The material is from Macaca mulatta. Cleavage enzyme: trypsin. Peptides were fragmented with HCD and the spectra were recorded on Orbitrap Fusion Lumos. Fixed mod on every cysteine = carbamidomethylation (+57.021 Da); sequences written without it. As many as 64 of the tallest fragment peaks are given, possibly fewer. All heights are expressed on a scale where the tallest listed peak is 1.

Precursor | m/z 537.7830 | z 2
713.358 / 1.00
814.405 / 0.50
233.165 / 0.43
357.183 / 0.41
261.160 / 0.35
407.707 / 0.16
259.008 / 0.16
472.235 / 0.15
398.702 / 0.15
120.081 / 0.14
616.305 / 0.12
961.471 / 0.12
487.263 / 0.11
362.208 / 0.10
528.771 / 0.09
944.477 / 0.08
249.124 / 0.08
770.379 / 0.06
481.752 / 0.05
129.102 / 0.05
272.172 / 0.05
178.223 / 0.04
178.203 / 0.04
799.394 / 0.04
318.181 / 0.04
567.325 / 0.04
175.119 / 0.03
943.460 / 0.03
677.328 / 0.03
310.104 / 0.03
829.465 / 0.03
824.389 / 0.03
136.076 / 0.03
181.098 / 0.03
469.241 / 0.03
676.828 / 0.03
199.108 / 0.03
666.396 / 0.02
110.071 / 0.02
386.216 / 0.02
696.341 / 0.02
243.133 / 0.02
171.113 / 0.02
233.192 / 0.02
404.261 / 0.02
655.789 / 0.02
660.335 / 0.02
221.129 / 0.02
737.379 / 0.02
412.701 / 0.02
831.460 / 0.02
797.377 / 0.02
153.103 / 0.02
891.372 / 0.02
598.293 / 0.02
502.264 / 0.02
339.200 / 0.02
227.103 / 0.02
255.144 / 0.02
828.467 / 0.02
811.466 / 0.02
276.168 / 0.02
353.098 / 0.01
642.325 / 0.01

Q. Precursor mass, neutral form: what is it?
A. The calculation (m/z − 1.00728) × 2 returns 1073.551 Da.

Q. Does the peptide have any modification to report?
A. None to report.

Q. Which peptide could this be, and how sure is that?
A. IFTPETNPR, very high, 99%

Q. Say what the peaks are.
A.
- 120.081: imm(F)
- 171.113: TP-CO internal
- 175.119: y1
- 181.098: TP-H2O internal
- 199.108: TP internal
- 221.129: FT-CO internal
- 227.103: PE internal
- 233.165: a2
- 249.124: FT internal
- 255.144: y2-NH3
- 261.160: b2
- 272.172: y2
- 357.183: y6^2
- 362.208: b3
- 386.216: y3
- 398.702: y7-H2O^2
- 407.707: y7^2
- 472.235: y8-H2O^2
- 487.263: y4
- 598.293: y5-H2O
- 616.305: y5
- 713.358: y6
- 797.377: y7-NH3
- 814.405: y7
- 943.460: y8-H2O
- 961.471: y8

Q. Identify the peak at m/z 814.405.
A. For m/z 814.405, the assignment is y7: the last 7 residues (TPETNPR), charge 1+.

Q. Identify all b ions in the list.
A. b2 and b3.

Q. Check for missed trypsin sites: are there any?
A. It has none.

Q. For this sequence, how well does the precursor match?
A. m/z (calc) = 537.7826; error = +0.8 ppm.